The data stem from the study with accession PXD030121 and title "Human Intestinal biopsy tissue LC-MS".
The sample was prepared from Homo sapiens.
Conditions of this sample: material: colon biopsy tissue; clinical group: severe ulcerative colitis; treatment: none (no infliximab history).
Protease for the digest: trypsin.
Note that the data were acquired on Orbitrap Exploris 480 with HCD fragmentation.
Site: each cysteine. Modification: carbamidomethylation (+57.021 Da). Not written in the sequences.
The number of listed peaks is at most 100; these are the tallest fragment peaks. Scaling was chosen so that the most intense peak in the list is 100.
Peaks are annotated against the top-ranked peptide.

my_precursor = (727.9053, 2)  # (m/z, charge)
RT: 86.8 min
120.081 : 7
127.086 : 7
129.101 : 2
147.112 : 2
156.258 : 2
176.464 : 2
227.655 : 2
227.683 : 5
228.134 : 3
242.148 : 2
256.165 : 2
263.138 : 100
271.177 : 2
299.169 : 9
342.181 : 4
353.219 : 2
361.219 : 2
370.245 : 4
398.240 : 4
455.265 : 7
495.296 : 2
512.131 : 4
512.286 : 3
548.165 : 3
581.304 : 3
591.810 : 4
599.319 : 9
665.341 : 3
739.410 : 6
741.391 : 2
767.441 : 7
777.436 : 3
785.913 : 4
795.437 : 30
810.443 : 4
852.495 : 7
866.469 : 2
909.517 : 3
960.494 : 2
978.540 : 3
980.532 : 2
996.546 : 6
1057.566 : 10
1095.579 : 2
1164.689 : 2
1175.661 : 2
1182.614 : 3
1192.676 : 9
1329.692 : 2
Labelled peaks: 263.138 [y2 +PF] | 1057.566 [y10] | 256.165 [b3 +VGV] | 398.240 [b5 +AA] | 495.296 [b6 +P] | 739.410 [b8 +PF] | 852.495 [b9 +L] | 909.517 [b10 +G] | 996.546 [b11 +S] | 1192.676 [b13 +PV] | 978.540 [b11-H2O] | 129.101 [a2] | 370.245 [a5] | 228.134 [internal GVA] | 242.148 [internal VAA] | 299.169 [internal GVAA] | 342.181 [internal PPF] | 455.265 [internal PPFL] | 512.286 [internal PPFLG] | 599.319 [internal PPFLGS] | 120.081 [imm. F]
Interpretation: VGVAAPPFLGSPVPF, confident
Mods: none
Calculated monoisotopic mass: 1453.7969 Da
Taxon: Homo sapiens
Observed mass: 1453.796 Da
Order taken from the database: V1-V3, P7-F8, P12-V13, P14-F15